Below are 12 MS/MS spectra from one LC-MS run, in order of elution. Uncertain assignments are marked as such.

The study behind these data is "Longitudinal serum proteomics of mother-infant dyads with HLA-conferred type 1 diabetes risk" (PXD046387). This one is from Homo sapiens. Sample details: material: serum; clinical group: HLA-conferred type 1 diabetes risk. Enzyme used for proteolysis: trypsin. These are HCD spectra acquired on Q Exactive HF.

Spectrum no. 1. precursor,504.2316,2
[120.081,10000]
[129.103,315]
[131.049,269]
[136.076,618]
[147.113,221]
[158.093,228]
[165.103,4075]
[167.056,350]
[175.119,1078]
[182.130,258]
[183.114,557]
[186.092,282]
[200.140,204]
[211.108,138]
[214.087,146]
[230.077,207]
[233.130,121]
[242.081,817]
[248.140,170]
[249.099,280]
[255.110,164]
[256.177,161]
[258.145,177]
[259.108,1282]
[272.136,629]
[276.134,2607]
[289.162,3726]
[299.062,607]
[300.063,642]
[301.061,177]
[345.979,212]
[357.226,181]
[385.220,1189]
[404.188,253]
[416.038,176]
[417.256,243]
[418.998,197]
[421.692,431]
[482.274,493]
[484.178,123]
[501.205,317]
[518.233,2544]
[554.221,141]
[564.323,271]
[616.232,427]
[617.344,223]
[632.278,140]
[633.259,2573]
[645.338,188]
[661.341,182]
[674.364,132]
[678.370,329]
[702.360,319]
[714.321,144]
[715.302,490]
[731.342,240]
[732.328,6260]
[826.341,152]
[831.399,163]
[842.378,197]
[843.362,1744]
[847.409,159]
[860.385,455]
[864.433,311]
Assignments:
- y1 +R, 175.119
- y2 +N, 289.162
- y3 +N(deam), 404.188
- y4 +N, 518.233
- y5 +D, 633.259
- y6 +V, 732.328
- y7 +Q, 860.385
- b2 +FQ, 276.134
- y1-NH3, 158.093
- y2-NH3, 272.136
- y4-NH3, 501.205
- y5-NH3, 616.232
- y6-H2O, 714.321
- y6-NH3, 715.302
- y7-H2O, 842.378
- y7-NH3, 843.362
- y7-H2O 2+, 421.692
- b2-NH3, 259.108
- a2, 248.140
- internal DN, 230.077
- F immonium, 120.081
Shortlist:
1. FQVDNN(deam)NR | high, 99%
PTMs: deamidation on N6
Molecular formula: C41H62N14O16
Calculated monoisotopic mass: 1006.4468 Da
Intensity explained: 69%
Bond coverage: 7 of 7
Protein's organism: Homo sapiens

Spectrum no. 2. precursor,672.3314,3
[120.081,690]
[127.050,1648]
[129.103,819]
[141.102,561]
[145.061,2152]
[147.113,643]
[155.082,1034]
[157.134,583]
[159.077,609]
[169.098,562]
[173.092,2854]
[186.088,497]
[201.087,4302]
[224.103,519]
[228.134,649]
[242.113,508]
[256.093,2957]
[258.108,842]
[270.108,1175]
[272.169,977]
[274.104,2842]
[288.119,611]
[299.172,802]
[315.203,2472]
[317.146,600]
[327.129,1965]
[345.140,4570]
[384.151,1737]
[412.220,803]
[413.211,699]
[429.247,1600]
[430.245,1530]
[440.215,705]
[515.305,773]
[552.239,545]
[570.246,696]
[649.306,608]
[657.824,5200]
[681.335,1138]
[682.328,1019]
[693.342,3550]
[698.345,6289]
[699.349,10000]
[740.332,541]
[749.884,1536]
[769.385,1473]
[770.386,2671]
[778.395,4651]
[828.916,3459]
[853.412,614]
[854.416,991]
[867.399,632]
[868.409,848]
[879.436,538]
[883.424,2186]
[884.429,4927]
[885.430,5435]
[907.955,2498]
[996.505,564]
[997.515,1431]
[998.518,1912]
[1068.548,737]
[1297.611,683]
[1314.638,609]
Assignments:
- y2 +PR, 272.169
- y4 +SR, 515.305
- y12, 1314.638
- y12 2+, 657.824
- y13 2+ +A, 693.342
- y14 2+ +L, 749.884
- y15 2+ +G, 778.395
- y16 2+ +T, 828.916
- y17 2+ +T, 879.436
- y18 2+ +G, 907.955
- b2 +AE, 201.087
- b3 +G, 258.108
- y12-NH3, 1297.611
- y12-NH3 2+, 649.306
- y15-H2O 2+, 769.385
- a2, 173.092
- internal EGT-H2O, 270.108
- internal EGT, 288.119
- internal QTS, 317.146
Shortlist:
1. AEGTTGLAPAGQTSEESRPR | fairly high, 90%
PTMs: none
Molecular formula: C81H135N27O33
Calculated monoisotopic mass: 2013.9716 Da
Intensity explained: 32%
Bond coverage: 9 of 19

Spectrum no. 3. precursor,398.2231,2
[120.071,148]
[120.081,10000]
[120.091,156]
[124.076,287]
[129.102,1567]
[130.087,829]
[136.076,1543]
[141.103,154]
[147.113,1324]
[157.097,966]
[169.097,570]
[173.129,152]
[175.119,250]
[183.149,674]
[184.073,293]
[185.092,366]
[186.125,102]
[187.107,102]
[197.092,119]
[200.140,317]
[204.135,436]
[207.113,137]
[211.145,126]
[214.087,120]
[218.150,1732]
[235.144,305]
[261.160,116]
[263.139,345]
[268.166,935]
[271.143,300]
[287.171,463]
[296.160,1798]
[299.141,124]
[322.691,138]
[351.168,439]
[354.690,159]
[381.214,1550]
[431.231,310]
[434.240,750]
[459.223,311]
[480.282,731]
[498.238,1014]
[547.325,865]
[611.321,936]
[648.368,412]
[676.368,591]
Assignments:
- y1 +K, 147.113
- y2 +A, 218.150
- y3 +Y, 381.214
- y4 +V, 480.282
- y6 +S(-h2o)V, 648.368
- y1-H2O, 129.102
- y1-NH3, 130.087
- y2-H2O, 200.140
- internal S(-h2o)V-CO, 141.103
- internal S(-h2o)V, 169.097
- internal VY-CO, 235.144
- internal VY, 263.139
- internal S(-h2o)VV, 268.166
- internal S(-h2o)VVY, 431.231
- F immonium, 120.081
- Y immonium, 136.076
Shortlist:
1. FS(-h2o)VVYAK | fairly high, 85%
PTMs: dehydration on S2
Molecular formula: C40H58N8O9
Calculated monoisotopic mass: 794.4327 Da
Intensity explained: 65%
Bond coverage: 5 of 6
Protein's organism: Homo sapiens

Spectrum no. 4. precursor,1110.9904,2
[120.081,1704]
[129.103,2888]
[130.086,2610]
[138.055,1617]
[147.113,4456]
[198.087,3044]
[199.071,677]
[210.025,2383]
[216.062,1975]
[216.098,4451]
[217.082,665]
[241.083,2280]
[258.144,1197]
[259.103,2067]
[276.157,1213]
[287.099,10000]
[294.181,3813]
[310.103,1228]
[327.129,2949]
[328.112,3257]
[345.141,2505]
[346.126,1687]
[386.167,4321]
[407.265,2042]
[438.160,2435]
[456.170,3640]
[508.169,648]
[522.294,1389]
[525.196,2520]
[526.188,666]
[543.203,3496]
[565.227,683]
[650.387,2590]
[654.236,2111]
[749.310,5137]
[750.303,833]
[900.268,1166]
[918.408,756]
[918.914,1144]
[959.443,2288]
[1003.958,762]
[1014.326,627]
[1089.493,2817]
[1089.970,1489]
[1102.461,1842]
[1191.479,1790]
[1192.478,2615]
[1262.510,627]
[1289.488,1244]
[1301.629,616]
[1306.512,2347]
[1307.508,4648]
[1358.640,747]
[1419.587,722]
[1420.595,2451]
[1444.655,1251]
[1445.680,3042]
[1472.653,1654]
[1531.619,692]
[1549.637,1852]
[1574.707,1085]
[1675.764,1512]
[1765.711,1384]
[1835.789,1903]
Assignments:
- y1 +K, 147.113
- y2 +E, 276.157
- y4 +C(cam)E, 565.227
- y6 +PS, 749.310
- y8 +PL, 959.443
- y10 +WR, 1301.629
- y11 +G, 1358.640
- y12 +S, 1445.680
- y13 +E, 1574.707
- y14 +T, 1675.764
- y15 +C(cam), 1835.789
- y15 2+, 918.408
- b2 +(carb)-GD, 216.062
- b3 +A, 287.099
- b4 +V, 386.167
- b11, 1262.510
- b13 +PL, 1472.653
- y1-H2O, 129.103
- y1-NH3, 130.086
- y2-H2O, 258.144
- a3, 259.103
- a13, 1444.655
- precursor-NH3 2+, 1102.461
- y15 2+ M+1, 918.914
Shortlist:
1. (carb)-GDAVC(cam)TESGWRPLPSC(cam)EEK | fairly high, 90%
PTMs: carbamylation on the N-terminus, carbamidomethylation on C5 and carbamidomethylation on C16
Molecular formula: C91H141N27O34S2
Calculated monoisotopic mass: 2219.9576 Da
Intensity explained: 40%
Bond coverage: 13 of 18
Protein's organism: Homo sapiens

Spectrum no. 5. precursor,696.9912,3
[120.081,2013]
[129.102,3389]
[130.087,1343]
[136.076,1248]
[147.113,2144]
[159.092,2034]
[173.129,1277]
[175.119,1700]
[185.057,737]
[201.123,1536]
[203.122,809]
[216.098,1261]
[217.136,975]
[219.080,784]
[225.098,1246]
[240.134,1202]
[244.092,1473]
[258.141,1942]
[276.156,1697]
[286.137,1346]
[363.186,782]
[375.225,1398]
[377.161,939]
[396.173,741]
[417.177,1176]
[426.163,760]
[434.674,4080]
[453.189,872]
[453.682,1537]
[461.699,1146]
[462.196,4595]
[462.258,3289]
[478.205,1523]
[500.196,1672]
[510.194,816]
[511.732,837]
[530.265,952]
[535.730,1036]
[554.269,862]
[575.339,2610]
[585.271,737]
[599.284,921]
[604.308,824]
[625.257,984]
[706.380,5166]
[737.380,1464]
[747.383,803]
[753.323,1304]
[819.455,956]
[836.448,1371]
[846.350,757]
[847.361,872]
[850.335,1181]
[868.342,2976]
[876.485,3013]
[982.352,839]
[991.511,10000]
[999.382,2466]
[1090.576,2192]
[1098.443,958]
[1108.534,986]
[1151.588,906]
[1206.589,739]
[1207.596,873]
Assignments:
- y1 +K, 147.113
- y2 +E, 276.156
- y3 +V, 375.225
- y4 +S, 462.258
- y5 +L, 575.339
- y6 +M, 706.380
- y7 +I, 819.455
- y8 +G, 876.485
- y9 +N(deam), 991.511
- y10 +V, 1090.576
- b5, 625.257
- b6 +Q, 753.323
- b6 2+, 377.161
- b7 +D, 868.342
- b7 2+, 434.674
- b8 +M, 999.382
- b8 2+, 500.196
- b9 +V, 1098.443
- y1-H2O, 129.102
- y1-NH3, 130.087
- y2-H2O, 258.141
- b4-H2O, 478.205
- b7-H2O, 850.335
- b7-NH3 2+, 426.163
- b8-NH3, 982.352
- internal LS-CO, 173.129
- internal LS, 201.123
- internal QD-CO, 216.098
- internal QD, 244.092
- internal N(deam)GI, 286.137
- internal N(deam)GIM, 417.177
- internal HEQD, 510.194
Shortlist:
1. DDKHEQDMVN(deam)GIMLSVEK | high, 99%
PTMs: deamidation on N10
Molecular formula: C86H141N23O33S2
Calculated monoisotopic mass: 2087.9504 Da
Intensity explained: 64%
Bond coverage: 13 of 17
Protein's organism: Homo sapiens

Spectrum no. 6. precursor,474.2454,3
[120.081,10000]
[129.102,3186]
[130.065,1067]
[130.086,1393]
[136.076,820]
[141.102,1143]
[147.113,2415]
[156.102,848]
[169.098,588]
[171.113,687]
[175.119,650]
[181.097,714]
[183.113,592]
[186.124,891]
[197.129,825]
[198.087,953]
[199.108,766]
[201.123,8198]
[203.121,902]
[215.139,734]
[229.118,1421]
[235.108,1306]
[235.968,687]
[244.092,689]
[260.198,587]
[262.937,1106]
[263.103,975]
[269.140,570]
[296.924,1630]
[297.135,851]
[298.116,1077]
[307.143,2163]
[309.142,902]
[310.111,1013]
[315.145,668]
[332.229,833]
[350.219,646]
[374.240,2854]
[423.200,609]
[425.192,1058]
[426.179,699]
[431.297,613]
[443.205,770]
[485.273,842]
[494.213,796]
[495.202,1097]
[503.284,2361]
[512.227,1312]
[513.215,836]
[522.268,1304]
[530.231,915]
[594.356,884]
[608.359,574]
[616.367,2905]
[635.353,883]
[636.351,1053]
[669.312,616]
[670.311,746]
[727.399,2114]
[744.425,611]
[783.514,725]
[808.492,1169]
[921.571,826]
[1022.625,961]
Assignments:
- y1 +K, 147.113
- y2 +L, 260.198
- y4 +GG, 374.240
- y5 +E, 503.284
- y6 +L, 616.367
- y7 +Q, 744.425
- b2 +QW, 315.145
- b3 +Q, 443.205
- b4 +S, 530.231
- y1-H2O, 129.102
- y1-NH3, 130.086
- y5-H2O, 485.273
- y7-NH3, 727.399
- b2-H2O, 297.135
- b2-NH3, 298.116
- b3-H2O, 425.192
- b3-NH3, 426.179
- b4-H2O, 512.227
- internal GL, 171.113
- internal SF, 235.108
- internal EGG, 244.092
- F immonium, 120.081
Shortlist:
1. QWQSFQLEGGLK | high, 99%
PTMs: none
Molecular formula: C65H97N17O19
Calculated monoisotopic mass: 1419.7147 Da
Intensity explained: 46%
Bond coverage: 9 of 11
Protein's organism: Homo sapiens

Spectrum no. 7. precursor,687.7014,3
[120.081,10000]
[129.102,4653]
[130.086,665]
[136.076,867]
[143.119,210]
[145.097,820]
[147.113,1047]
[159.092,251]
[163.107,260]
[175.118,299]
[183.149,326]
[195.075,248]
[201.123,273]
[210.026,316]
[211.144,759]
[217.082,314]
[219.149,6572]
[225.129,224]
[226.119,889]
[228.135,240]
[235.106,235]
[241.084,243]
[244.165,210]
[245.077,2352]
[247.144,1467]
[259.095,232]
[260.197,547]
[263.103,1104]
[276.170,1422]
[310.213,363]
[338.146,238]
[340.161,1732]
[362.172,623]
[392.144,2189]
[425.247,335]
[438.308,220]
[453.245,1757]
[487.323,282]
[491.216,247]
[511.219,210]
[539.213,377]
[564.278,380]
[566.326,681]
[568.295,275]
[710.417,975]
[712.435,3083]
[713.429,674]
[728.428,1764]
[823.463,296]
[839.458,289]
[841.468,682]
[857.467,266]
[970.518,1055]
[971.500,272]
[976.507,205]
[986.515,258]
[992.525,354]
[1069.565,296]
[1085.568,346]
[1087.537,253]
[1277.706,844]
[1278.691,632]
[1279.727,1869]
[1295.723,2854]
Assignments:
- y1 +K, 147.113
- y2 +I, 260.197
- y4 +NL, 487.323
- y4 2+, 244.165
- y6 +P(ox)Q, 728.428
- y7 +E, 857.467
- y8 +E, 986.515
- y9 +V, 1085.568
- y11 +PL, 1295.723
- b2 +VF, 247.144
- b3 +D, 362.172
- b4 +E, 491.216
- b8, 976.507
- y1-H2O, 129.102
- y1-NH3, 130.086
- y7-H2O, 839.458
- y11-H2O, 1277.706
- y11-NH3, 1278.691
- y14-H2O 2+, 841.468
- a2, 219.149
- internal PL-CO, 183.149
- internal PL, 211.144
- internal DE-CO, 217.082
- internal NL, 228.135
- internal FD-CO, 235.106
- internal EE-H2O, 241.084
- internal DE, 245.077
- internal EE, 259.095
- internal FD, 263.103
- internal FK, 276.170
- internal PLV, 310.213
- internal FDE, 392.144
- internal KPLV, 438.308
- internal FDEF, 539.213
- internal PLVEE, 568.295
- F immonium, 120.081
Shortlist:
1. VFDEFKPLVEEP(ox)QNLIK | medium, 65%

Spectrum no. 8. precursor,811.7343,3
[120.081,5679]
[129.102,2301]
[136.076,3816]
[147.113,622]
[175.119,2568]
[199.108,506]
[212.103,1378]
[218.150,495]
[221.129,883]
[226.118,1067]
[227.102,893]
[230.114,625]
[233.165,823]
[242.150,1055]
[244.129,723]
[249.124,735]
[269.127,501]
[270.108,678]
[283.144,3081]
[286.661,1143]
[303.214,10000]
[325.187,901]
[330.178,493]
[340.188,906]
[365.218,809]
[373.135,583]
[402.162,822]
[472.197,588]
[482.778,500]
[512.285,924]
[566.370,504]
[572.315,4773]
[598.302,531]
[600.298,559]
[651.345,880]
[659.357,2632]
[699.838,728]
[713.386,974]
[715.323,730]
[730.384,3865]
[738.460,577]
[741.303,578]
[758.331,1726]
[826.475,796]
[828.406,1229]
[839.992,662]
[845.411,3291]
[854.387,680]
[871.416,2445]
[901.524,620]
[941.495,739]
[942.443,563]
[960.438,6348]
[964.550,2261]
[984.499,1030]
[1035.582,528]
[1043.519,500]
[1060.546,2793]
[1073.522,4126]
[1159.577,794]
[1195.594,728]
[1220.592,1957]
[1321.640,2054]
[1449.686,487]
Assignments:
- y1 +R, 175.119
- y2 +K, 303.214
- y5 +PGD, 572.315
- y5 2+, 286.661
- y6 2+ +S, 330.178
- y7 +A, 730.384
- y8 +D, 845.411
- y9 +D, 960.438
- y10 +L, 1073.522
- y11 +F, 1220.592
- y12 +T, 1321.640
- y13 +Q, 1449.686
- b3 +(carb)-DKD, 402.162
- b6 +QEV, 758.331
- b7 +L, 871.416
- b8 +L, 984.499
- b2-H2O, 269.127
- b2-NH3, 270.108
- b6-NH3, 741.303
- b7-NH3, 854.387
- b10-H2O, 1195.594
- b10-H2O 2+, 598.302
- internal QT-H2O, 212.103
- internal TF-CO, 221.129
- internal QT, 230.114
- internal LQ, 242.150
- internal KD, 244.129
- internal TF, 249.124
- internal DQE, 373.135
- F immonium, 120.081
Shortlist:
1. (carb)-DKDQEVLLQTFLDDASPGDKR | fairly high, 85%
PTMs: carbamylation on the N-terminus
Molecular formula: C103H165N29O39
Calculated monoisotopic mass: 2432.1819 Da
Intensity explained: 63%
Bond coverage: 14 of 20
Protein's organism: Homo sapiens

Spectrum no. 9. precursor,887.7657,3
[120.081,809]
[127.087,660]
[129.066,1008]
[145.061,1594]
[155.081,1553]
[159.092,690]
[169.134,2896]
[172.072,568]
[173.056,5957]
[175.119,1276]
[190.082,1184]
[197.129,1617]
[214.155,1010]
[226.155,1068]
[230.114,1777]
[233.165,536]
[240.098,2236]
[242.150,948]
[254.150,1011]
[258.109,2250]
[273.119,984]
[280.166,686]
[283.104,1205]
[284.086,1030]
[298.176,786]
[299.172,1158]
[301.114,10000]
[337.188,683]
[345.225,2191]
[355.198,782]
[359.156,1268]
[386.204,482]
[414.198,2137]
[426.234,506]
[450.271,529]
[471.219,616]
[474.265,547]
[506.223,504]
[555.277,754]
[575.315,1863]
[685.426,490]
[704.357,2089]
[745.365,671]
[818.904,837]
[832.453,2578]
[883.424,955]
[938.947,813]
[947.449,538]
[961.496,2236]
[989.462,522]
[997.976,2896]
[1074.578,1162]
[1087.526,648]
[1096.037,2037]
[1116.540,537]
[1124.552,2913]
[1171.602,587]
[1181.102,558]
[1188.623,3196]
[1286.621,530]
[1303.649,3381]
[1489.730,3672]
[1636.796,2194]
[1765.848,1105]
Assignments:
- y1 +R, 175.119
- y3 +GL, 345.225
- y4 +E, 474.265
- y5 +T, 575.315
- y6 +E, 704.357
- y7 +K, 832.453
- y8 +E, 961.496
- y9 +L, 1074.578
- y10 +N, 1188.623
- y11 +D, 1303.649
- y12 +W, 1489.730
- y12 2+, 745.365
- y13 +F, 1636.796
- y13 2+, 818.904
- y14 +E, 1765.848
- y14 2+, 883.424
- y15 2+ +Q, 947.449
- y16 2+ +T, 997.976
- y18 2+ +PV, 1096.037
- y19 2+ +G, 1124.552
- b1 +(carb)-E, 173.056
- b2 +Q, 301.114
- b3 +L, 414.198
- b4 +G, 471.219
- y10-NH3, 1171.602
- y11-NH3, 1286.621
- y15-NH3 2+, 938.947
- y16-NH3 2+, 989.462
- y18-NH3 2+, 1087.526
- b2-H2O, 283.104
- b2-NH3, 284.086
- a1, 145.061
- a2, 273.119
- a3, 386.204
- internal GP-CO, 127.087
- internal GP, 155.081
- internal PV-CO, 169.134
- internal PV, 197.129
- internal QL-CO, 214.155
- internal TQ, 230.114
- internal QE-H2O, 240.098
- internal QL, 242.150
- internal GPV, 254.150
- internal QE, 258.109
- internal PVT-H2O, 280.166
- internal PVT, 298.176
- internal QLG, 299.172
- internal GPVT, 355.198
- internal TQE, 359.156
- internal PVTQ, 426.234
- internal TQEF, 506.223
- internal PVTQE, 555.277
- F immonium, 120.081
- W immonium, 159.092
Shortlist:
1. (carb)-EQLGPVTQEFWDNLEKETEGLR | fairly high, 90%
PTMs: carbamylation on the N-terminus
Molecular formula: C116H177N31O41
Calculated monoisotopic mass: 2660.2718 Da
Intensity explained: 93%
Bond coverage: 19 of 21
Protein's organism: Homo sapiens

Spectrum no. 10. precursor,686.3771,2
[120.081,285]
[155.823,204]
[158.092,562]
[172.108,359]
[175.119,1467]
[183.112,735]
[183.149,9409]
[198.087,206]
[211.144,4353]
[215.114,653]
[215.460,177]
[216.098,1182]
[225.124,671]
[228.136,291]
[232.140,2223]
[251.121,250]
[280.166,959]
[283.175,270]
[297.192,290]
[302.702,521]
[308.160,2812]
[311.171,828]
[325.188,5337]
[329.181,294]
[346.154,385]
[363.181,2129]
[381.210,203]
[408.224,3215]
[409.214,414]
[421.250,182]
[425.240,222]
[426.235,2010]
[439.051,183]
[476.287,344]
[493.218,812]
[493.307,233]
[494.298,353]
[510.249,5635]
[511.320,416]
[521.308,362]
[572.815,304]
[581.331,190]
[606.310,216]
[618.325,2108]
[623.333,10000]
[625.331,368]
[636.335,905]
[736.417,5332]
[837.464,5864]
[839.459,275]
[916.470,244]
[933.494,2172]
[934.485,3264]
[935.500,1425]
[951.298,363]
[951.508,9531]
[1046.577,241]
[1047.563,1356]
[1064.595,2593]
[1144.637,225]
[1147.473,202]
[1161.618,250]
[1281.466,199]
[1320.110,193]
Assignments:
- y1 +R, 175.119
- y2 +G, 232.140
- y3 +M, 363.181
- y4 +F, 510.249
- y5 +I, 623.333
- y6 +I, 736.417
- y7 +T, 837.464
- y8 +N, 951.508
- y9 +L, 1064.595
- y10 2+ +P, 581.331
- b3 +(pyro)-EVP, 308.160
- b6 +LNT, 636.335
- y1-NH3, 158.092
- y2-NH3, 215.114
- y3-NH3, 346.154
- y4-NH3, 493.218
- y5-NH3, 606.310
- y8-H2O, 933.494
- y8-NH3, 934.485
- y9-H2O, 1046.577
- y9-NH3, 1047.563
- y10-NH3 2+, 572.815
- b6-H2O, 618.325
- a2, 183.112
- a3, 280.166
- internal PL-CO, 183.149
- internal NT-H2O, 198.087
- internal PL, 211.144
- internal NT, 216.098
- internal LN, 228.136
- internal LNT-H2O, 311.171
- internal PLN, 325.188
- internal LNT, 329.181
- internal PLNT, 426.235
- F immonium, 120.081
Shortlist:
1. (pyro)-EVPLNTIIFMGR | medium, 75%

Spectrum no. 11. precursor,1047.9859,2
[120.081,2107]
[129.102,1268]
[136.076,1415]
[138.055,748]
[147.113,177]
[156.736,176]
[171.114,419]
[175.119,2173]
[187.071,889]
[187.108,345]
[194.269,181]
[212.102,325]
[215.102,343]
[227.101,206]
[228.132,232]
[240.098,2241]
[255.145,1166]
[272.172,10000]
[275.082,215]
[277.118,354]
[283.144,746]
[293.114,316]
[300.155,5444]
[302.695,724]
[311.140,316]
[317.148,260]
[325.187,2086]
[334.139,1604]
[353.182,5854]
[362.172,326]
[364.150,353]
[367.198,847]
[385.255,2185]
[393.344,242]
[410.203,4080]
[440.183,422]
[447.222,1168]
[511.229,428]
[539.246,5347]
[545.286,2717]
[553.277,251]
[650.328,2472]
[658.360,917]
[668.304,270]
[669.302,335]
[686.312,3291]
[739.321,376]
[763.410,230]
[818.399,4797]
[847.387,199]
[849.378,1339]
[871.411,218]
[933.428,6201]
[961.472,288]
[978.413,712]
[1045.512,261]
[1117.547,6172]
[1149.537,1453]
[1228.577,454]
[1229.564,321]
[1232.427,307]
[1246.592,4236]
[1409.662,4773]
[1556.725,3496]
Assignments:
- y1 +R, 175.119
- y2 +P, 272.172
- y3 +I, 385.255
- y4 +C(cam), 545.286
- y6 +C(cam)L, 818.399
- y7 +D, 933.428
- y9 +AL, 1117.547
- y10 +E, 1246.592
- y11 +Y, 1409.662
- y12 +F, 1556.725
- b2 +(pyro)-EQ, 240.098
- b3 +L, 353.182
- b4 +G, 410.203
- b5 +E, 539.246
- b6 +F, 686.312
- b7 +Y, 849.378
- b8 +E, 978.413
- y2-NH3, 255.145
- y10-H2O, 1228.577
- y10-NH3, 1229.564
- b6-H2O, 668.304
- a2, 212.102
- a3, 325.187
- internal LG, 171.114
- internal GE, 187.071
- internal EF, 277.118
- internal FY-CO, 283.144
- internal YE, 293.114
- internal LGE, 300.155
- internal FY, 311.140
- internal GEF, 334.139
- internal YEA, 364.150
- internal EFY, 440.183
- internal LGEF, 447.222
- F immonium, 120.081
- Y immonium, 136.076
Shortlist:
1. (pyro)-EQLGEFYEALDC(cam)LC(cam)IPR | medium, 75%

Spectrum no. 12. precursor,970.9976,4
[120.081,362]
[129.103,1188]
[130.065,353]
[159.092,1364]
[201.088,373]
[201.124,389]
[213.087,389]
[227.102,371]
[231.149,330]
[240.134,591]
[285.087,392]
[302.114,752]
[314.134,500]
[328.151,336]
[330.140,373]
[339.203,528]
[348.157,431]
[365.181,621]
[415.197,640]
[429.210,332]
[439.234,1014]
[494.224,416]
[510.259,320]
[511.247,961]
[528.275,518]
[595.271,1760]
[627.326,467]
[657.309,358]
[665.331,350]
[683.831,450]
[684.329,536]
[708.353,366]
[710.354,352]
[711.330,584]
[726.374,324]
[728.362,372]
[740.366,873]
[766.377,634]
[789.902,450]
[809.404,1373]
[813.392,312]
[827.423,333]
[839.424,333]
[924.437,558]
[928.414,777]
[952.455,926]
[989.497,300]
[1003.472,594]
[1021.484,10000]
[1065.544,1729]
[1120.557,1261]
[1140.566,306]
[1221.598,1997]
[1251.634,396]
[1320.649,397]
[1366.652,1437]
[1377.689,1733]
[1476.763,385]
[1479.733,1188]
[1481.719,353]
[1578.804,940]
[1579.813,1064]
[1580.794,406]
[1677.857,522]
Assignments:
- y2 +W(diox)K, 365.181
- y3 +E, 494.224
- y4 +T, 595.271
- y5 +I, 708.353
- y6 +T, 809.404
- y7 +D, 924.437
- y8 +P, 1021.484
- y8 2+, 511.247
- y9 +V, 1120.557
- y10 +T, 1221.598
- y11 +V, 1320.649
- y12 +G, 1377.689
- y13 +V, 1476.763
- b3 +KYF, 439.234
- b5 +PE, 665.331
- b6 +T, 766.377
- b7 +W, 952.455
- b8 +I, 1065.544
- b9 +W, 1251.634
- b10 +D, 1366.652
- b10 2+, 683.831
- b11 +L, 1479.733
- b11 2+, 740.366
- b12 +V, 1578.804
- b12 2+, 789.902
- b13 +V, 1677.857
- b13 2+, 839.424
- b16 2+ +VNS, 989.497
- y1-H2O, 129.103
- y2-NH3, 348.157
- y8-H2O, 1003.472
- internal AE, 201.088
- internal VT, 201.124
- internal PD, 213.087
- internal PE, 227.102
- internal WD, 302.114
- internal PDT, 314.134
- internal PET, 328.151
- internal NSAG, 330.140
- internal IWD, 415.197
- internal PDTITE, 657.309
- internal PETWIW, 813.392
- F immonium, 120.081
- W immonium, 159.092
- b10 2+ M+1, 684.329
- b12 M+1, 1579.813
Shortlist:
1. KYFPETWIWDLVVVNSAGVAEVGVTVPDTITEW(diox)K | fairly high, 90%
PTMs: dioxidation on W33
Molecular formula: C182H270N40O54
Calculated monoisotopic mass: 3879.9611 Da
Intensity explained: 85%
Bond coverage: 23 of 33
Protein's organism: Homo sapiens